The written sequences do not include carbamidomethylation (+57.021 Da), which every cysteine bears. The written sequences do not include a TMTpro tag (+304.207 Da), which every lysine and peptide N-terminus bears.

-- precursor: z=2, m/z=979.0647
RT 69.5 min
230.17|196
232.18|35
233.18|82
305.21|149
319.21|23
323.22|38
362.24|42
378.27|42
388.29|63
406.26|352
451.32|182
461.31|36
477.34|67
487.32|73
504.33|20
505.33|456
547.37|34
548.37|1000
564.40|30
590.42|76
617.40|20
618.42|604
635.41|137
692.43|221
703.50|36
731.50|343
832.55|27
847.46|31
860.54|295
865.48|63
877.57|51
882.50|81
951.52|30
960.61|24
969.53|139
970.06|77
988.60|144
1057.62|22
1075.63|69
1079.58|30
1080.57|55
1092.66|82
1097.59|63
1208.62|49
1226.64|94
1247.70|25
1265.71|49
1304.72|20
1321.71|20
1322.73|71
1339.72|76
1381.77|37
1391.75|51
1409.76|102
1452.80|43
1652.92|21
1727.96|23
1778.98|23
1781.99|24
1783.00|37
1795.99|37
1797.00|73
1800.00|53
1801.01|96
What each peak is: intact tag = 305.21, a(1) = 378.27, b(1) = 406.26, y(1) = 451.32, a(2) = 477.34, b(2)-H2O = 487.32, b(2) = 505.33, y(2) = 548.37, a(3) = 590.42, b(3) = 618.42, y(3) = 635.41, y(4) = 692.43, a(4) = 703.50, b(4) = 731.50, a(5) = 832.55, b(5) = 860.54, y(5)-NH3 = 865.48, y(5) = 882.50, y(6)-H2O = 951.52, a(6) = 960.61, y(6) = 969.53, parent-H2O^2 = 970.06, b(6) = 988.60, b(7)-H2O = 1057.62, b(7) = 1075.63, y(7)-H2O = 1079.58, y(7)-NH3 = 1080.57, y(7) = 1097.59, y(8)-H2O = 1208.62, y(8) = 1226.64, b(8)-H2O = 1247.70, b(8) = 1265.71, b(9)-H2O = 1304.72, y(9)-H2O = 1321.71, b(9) = 1322.73, y(9) = 1339.72, a(10) = 1381.77, b(10)-H2O = 1391.75, b(10) = 1409.76, y(10) = 1452.80
Possible sequences:
1. TVIIEQSW(kyn)GSPK: strong, 90%
Mods: oxidation to kynurenine on W8; Chemical formula: C76[13C]14H147N17[15N]4O26; Theoretical neutral mass: 1956.1177 Da; Cleavages seen: 11 of 11; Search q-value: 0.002; From protein: 60 kDa heat shock protein, mitochondrial (HSPD1, P10809); Measured neutral mass: 1956.115 Da; Order taken from the database: none

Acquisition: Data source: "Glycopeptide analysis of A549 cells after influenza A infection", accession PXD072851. Sample details: organism: Homo sapiens; influenza A virus; strain: A549; material: cells; fraction: F13. Protease used: trypsin. Peptides were fragmented with HCD.